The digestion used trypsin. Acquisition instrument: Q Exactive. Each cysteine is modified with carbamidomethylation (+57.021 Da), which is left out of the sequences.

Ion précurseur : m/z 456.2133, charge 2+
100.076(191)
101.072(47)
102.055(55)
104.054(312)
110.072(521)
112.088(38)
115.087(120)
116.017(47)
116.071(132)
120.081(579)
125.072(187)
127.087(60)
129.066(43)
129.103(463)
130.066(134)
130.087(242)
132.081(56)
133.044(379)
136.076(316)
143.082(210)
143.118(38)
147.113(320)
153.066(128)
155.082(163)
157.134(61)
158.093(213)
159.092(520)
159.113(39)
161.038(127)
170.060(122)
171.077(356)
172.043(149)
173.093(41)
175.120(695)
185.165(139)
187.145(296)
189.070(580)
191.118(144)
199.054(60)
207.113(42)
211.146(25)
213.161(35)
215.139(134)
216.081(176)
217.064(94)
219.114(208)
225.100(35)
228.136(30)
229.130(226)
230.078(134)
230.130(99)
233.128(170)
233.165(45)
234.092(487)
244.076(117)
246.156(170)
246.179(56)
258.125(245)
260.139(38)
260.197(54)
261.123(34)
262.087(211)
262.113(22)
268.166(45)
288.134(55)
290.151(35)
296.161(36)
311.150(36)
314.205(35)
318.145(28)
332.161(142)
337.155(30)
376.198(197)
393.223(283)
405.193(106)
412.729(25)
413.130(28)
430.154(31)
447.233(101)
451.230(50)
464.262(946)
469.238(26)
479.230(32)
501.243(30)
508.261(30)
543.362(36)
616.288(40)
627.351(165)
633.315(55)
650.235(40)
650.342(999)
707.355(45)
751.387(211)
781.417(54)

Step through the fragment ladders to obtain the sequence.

The 2+ precursor at m/z 456.2133 corresponds to a neutral mass of 910.412 Da.

We read the y series from the C-terminus, starting from water plus a proton (19.018):
y1 175.120: +156.102 = R
y2 246.156: +71.036 = A
y3 393.223: +147.067 = F
y4 464.262: +71.039 = A
y5 650.342: +186.080 = W
y6 751.387: +101.045 = T
From the final y ion to the full peptide (MH+): 160.03 = C(+57.02)

CTWAFAR matches; calculated mass 910.412 Da.

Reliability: secure
Interpreted peaks:
112.088  immonium R-NH3
120.081  immonium F
133.044  a1
158.093  y1-NH3
159.092  immonium W
175.120  y1
191.118  internal AF-CO
219.114  internal AF
229.130  y2-NH3
230.130  internal WA-CO
234.092  a2
244.076  b2-H2O
246.156  y2
258.125  internal WA
260.139  internal TW-CO
262.087  b2
288.134  internal TW
290.151  internal AFA
376.198  y6++
393.223  y3
405.193  internal WAF
430.154  b3-H2O
447.233  y4-NH3
464.262  y4
633.315  y5-NH3
650.342  y5
751.387  y6